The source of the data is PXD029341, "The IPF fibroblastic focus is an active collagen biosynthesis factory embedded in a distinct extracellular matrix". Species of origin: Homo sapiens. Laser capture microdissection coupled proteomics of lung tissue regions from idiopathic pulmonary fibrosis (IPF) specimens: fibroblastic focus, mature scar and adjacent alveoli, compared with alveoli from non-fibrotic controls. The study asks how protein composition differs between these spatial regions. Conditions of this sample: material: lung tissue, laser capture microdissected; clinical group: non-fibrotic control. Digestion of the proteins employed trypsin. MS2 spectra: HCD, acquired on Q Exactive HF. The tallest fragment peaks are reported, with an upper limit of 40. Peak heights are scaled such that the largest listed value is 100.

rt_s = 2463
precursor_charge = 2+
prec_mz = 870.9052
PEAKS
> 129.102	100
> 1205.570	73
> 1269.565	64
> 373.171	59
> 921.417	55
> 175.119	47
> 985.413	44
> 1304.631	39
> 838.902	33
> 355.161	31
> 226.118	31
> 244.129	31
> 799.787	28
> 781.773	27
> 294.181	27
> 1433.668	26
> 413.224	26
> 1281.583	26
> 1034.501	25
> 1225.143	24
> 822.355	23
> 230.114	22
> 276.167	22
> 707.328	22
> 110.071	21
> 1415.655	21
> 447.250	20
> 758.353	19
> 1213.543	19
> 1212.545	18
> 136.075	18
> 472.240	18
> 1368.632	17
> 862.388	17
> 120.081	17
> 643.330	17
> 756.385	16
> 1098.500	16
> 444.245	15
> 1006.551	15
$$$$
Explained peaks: 1205.570 [y10-CH4SO], 1269.565 [y10], 373.171 [b3], 921.417 [y7-CH4SO], 175.119 [y1], 985.413 [y7], 1304.631 [y11-CH4SO], 838.902 [precursor-CH4SO^2], 355.161 [b3-H2O], 226.118 [b2-H2O], 244.129 [b2], 1433.668 [y12-CH4SO], 413.224 [y3], 1034.501 [y8-CH4SO], 822.355 [y6], 276.167 [y2], 707.328 [y5], 110.071 [imm H], 758.353 [y6-CH4SO], 1213.543 [y9 isotope], 1212.545 [y9], 136.075 [imm Y], 472.240 [b4], 1368.632 [y11], 862.388 [precursor-NH3^2], 120.081 [imm F], 643.330 [y5-CH4SO], 756.385 [b7], 1098.500 [y8], 444.245 [a4]
Call: DKEVGNLYDM[+15.9949]FHTR (99%)
Precursor error: +1.2 ppm; Bonds covered: 11 of 13; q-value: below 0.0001; Taxon: Homo sapiens; Measured neutral mass: 1739.796 Da; Residues the ladder does not order: D1-K2, M10-F11